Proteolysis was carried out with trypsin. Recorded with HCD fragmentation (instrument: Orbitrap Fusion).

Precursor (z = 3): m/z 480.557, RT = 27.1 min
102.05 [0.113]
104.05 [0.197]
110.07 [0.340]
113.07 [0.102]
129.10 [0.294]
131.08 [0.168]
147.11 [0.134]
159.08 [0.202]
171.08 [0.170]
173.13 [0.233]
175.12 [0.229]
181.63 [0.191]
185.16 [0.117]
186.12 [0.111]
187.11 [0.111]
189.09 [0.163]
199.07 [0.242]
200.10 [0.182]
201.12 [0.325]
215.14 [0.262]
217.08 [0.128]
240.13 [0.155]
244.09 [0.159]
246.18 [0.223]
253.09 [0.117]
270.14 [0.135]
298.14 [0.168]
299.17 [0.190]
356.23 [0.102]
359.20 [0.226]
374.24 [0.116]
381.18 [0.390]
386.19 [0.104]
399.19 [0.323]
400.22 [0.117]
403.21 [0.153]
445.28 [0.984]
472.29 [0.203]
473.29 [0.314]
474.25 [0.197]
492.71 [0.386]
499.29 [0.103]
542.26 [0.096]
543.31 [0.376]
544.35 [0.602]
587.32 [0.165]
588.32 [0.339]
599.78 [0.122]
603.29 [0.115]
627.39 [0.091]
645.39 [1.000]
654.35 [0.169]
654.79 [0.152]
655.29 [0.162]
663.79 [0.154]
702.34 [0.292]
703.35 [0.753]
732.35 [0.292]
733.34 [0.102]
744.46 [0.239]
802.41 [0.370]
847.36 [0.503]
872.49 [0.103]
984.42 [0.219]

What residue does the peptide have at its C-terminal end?
Residue: arginine (R).

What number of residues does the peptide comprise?
12 residues in total.

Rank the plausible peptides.
IENVHDEEAPMR [0.99]

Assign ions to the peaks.
- y1, 175.12
- y3, 403.21
- y4, 474.25
- y5, 603.29
- y6, 732.35
- y7, 847.36
- y8, 984.42
- y8++, 492.71
- y9++, 542.26
- y11++, 663.79
- y3-NH3, 386.19
- y11-H2O++, 654.79
- y11-NH3++, 655.29
- a2, 215.14
- internal EAP, 298.14
- E immonium, 102.05
- M immonium, 104.05
- H immonium, 110.07
Another precursor seems to contribute: ESVTVAQVK (2+), giving y1 147.11, b2 217.08, y2 246.18, y3 374.24, y4 445.28, y5 544.35, y6 645.39, y7 744.46